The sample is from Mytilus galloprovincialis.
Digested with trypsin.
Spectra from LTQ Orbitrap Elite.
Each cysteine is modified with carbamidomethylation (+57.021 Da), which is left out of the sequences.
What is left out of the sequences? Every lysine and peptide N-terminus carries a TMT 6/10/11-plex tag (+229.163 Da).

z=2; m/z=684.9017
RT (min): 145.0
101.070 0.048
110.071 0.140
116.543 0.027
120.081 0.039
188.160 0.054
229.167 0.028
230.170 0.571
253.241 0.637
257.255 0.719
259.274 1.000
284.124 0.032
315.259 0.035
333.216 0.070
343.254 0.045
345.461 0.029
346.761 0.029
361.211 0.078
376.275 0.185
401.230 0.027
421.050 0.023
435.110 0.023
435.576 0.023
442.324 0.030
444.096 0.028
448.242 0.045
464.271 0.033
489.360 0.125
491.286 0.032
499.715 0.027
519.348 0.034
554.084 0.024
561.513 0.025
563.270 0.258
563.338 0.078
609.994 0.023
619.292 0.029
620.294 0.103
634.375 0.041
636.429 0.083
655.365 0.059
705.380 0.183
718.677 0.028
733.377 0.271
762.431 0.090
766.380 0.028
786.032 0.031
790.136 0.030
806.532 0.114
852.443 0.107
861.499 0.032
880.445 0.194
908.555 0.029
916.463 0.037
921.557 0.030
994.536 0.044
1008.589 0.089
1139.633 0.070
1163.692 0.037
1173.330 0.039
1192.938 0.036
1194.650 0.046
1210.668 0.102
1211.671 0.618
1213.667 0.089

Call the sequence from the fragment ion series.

With m/z 684.9017 and charge 2+, the precursor has a neutral mass of 1367.789 Da.

y series | from C-terminus | start H2O + H+ (19.018):
y1 376.275: +357.257 = K(+229.16)
y2 489.360: +113.085 = L/I
y3 636.429: +147.069 = F
y5 806.532: +170.103 = a mass that would fit A + V, or G + L/I
y6 921.557: +115.025 = D
y7 1008.589: +87.032 = S
MH+ exceeds the last y ion by 360.21, corresponding to M with the terminal +229.16

b series, N-terminal end first, starting from the mass of a proton (1.007):
b1 361.211: +360.204 = M with the terminal +229.16
b2 448.242: +87.031 = S
b3 563.270: +115.028 = D
b4 620.294: +57.024 = G
b5 733.377: +113.083 = L/I
b6 880.445: +147.068 = F
Delta mass, final b ion to full peptide (MH+ minus water): 470.34 = a mass that would fit K(+229.16) + L/I

The spectrum matches MSDGLFLK, whose calculated mass is 1367.789 Da. The steps do not tell L from I, so the letters chosen there are not shown by the ladders.

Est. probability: 99%
Peak annotations:
120.08 → F immonium
230.17 → cleaved tag
333.22 → a1
361.21 → b1
376.28 → y1
448.24 → b2
489.36 → y2
563.27 → b3
620.29 → b4
636.43 → y3
705.38 → a5
733.38 → b5
806.53 → y5
852.44 → a6
880.45 → b6
921.56 → y6
1008.59 → y7